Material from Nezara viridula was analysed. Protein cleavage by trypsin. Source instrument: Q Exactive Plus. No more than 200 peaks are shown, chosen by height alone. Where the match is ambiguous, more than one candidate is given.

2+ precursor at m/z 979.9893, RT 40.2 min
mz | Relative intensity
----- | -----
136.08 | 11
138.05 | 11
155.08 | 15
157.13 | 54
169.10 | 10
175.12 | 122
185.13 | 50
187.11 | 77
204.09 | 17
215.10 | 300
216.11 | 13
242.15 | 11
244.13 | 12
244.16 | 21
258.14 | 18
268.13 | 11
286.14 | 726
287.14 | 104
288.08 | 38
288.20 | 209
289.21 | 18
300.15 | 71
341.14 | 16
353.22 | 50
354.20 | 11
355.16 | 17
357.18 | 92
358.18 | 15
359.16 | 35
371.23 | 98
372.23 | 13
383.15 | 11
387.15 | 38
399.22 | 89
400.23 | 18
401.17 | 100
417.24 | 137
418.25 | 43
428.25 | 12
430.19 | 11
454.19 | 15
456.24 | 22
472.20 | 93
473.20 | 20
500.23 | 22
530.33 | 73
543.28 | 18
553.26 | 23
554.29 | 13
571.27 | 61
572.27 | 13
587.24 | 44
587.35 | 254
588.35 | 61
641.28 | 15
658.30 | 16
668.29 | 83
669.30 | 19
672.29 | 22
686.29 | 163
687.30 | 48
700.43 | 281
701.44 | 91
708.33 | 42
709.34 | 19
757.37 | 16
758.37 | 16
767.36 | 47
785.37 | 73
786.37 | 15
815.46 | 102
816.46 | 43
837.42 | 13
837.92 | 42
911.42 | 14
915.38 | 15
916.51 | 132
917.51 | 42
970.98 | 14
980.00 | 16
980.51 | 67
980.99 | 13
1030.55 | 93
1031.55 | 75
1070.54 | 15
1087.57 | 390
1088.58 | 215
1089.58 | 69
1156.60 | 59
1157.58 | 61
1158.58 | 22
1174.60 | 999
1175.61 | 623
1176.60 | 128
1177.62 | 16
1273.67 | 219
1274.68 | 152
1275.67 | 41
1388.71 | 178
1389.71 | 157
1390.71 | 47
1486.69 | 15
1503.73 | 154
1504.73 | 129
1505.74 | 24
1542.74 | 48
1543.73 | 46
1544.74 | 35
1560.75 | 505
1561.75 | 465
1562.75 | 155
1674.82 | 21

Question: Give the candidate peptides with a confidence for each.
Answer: VDALGDDVSGNTDLGLEIR, confident

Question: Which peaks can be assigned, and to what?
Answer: 175.12 -> y1, 288.20 -> y2, 417.24 -> y3, 530.33 -> y4, 587.35 -> y5, 700.43 -> y6, 815.46 -> y7, 916.51 -> y8, 1030.55 -> y9, 1087.57 -> y10, 1174.60 -> y11, 1273.67 -> y12, 1388.71 -> y13, 1503.73 -> y14, 1560.75 -> y15, 837.42 -> y16++, 215.10 -> b2, 286.14 -> b3, 399.22 -> b4, 456.24 -> b5, 571.27 -> b6, 686.29 -> b7, 785.37 -> b8, 1542.74 -> b16, 1070.54 -> y10-NH3, 1156.60 -> y11-H2O, 1157.58 -> y11-NH3, 1486.69 -> y14-NH3, 268.13 -> b3-H2O, 553.26 -> b6-H2O, 668.29 -> b7-H2O, 767.36 -> b8-H2O, 911.42 -> b10-H2O, 187.11 -> a2, 258.14 -> a3, 371.23 -> a4, 543.28 -> a6, 658.30 -> a7, 757.37 -> a8, 970.98 -> p-H2O++, 157.13 -> internal AL-CO, 185.13 -> internal AL, 242.15 -> internal ALG, 244.13 -> internal VSG, 288.08 -> internal GDD, 300.15 -> internal DAL, 357.18 -> internal DALG, 359.16 -> internal DVSG, 387.15 -> internal GDDV, 401.17 -> internal LGDD, 216.11 -> b2 13C, 287.14 -> b3 13C, 289.21 -> y2 13C, 358.18 -> internal DALG 13C, 372.23 -> a4 13C, 400.23 -> b4 13C, 418.25 -> y3 13C, 572.27 -> b6 13C, 588.35 -> y5 13C, 669.30 -> b7-H2O 13C, 687.30 -> b7 13C, 701.44 -> y6 13C, 758.37 -> a8 13C, 786.37 -> b8 13C, 816.46 -> y7 13C, 917.51 -> y8 13C, 1088.58 -> y10 13C, 1089.58 -> y10 13C2, 1158.58 -> y11-NH3 13C, 1175.61 -> y11 13C, 1176.60 -> y11 13C2, 1177.62 -> y11 13C3, 1274.68 -> y12 13C, 1389.71 -> y13 13C, 1390.71 -> y13 13C2, 1504.73 -> y14 13C, 1505.74 -> y14 13C2, 1543.73 -> b16 13C, 1544.74 -> b16 13C2, 1561.75 -> y15 13C, 1562.75 -> y15 13C2

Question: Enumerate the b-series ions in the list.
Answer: b2, b3, b4, b5, b6, b7, b8 and b16.

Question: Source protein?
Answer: Nop domain-containing protein (NEZAVI_LOCUS2261, A0A9P0GYT1), residues 372 to 390.